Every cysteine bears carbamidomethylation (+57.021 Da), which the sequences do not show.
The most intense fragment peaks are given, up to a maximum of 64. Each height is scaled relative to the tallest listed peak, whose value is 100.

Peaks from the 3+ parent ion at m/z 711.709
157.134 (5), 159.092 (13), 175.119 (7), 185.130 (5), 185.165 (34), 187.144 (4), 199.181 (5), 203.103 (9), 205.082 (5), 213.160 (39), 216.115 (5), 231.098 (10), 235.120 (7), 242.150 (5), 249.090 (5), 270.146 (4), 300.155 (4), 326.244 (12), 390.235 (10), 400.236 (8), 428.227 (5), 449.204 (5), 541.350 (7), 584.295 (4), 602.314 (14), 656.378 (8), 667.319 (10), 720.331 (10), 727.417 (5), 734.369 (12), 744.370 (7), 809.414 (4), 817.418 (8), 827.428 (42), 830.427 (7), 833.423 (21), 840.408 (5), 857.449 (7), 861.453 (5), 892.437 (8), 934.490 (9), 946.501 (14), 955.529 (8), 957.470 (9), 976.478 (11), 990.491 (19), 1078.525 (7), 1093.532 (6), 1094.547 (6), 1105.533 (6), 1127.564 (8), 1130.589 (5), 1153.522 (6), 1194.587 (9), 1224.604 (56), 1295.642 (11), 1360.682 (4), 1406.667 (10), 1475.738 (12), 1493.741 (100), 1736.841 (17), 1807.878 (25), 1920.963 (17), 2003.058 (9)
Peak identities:
- y4, 390.24
- y6 +PD, 602.31
- y8 +PQ, 827.43
- y9 +Y, 990.49
- y11 +PH, 1224.60
- y12 +A, 1295.64
- y14 +PT, 1493.74
- y15^2+ +W, 840.41
- y16 +G, 1736.84
- y17 +A, 1807.88
- y18 +L, 1920.96
- b2 +VL, 213.16
- b3 +L, 326.24
- y8-H2O, 809.41
- y14-H2O, 1475.74
- b17-NH3^2+, 892.44
- a2, 185.17
- LA-CO internal, 157.13
- LA internal, 185.13
- PH internal, 235.12
- LAG internal, 242.15
- PTA internal, 270.15
- LAGW internal, 428.23
- PTAPHY internal, 667.32
- immonium W, 159.09
Peptide: VLLAGWPTAPHYPQPDGSVK, very strong, 99%
Modified residues: none
Theoretical neutral mass: 2132.1055 Da
Source protein: UDP-N-acetylenolpyruvoylglucosamine reductase (murB, A0A7H8UCD7)
Organism: Enterobacter cloacae

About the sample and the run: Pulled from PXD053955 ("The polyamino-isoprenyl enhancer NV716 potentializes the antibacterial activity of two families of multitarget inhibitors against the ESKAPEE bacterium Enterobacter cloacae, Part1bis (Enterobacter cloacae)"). This one is from Enterobacter cloacae. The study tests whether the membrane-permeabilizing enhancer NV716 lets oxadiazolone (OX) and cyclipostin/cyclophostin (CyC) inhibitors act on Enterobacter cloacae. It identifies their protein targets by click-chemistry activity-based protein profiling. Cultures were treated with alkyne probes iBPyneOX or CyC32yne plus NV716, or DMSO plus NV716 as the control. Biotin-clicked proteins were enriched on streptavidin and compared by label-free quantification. Conditions of this sample: strain: ATCC 23355; material: cell lysate; extract: streptavidin enrichment of click-labelled proteins. The proteins were cleaved with trypsin. Data acquired on Q Exactive Plus. Multiply charged fragments may be listed at their singly charged m/z, since the data were charge-deconvoluted.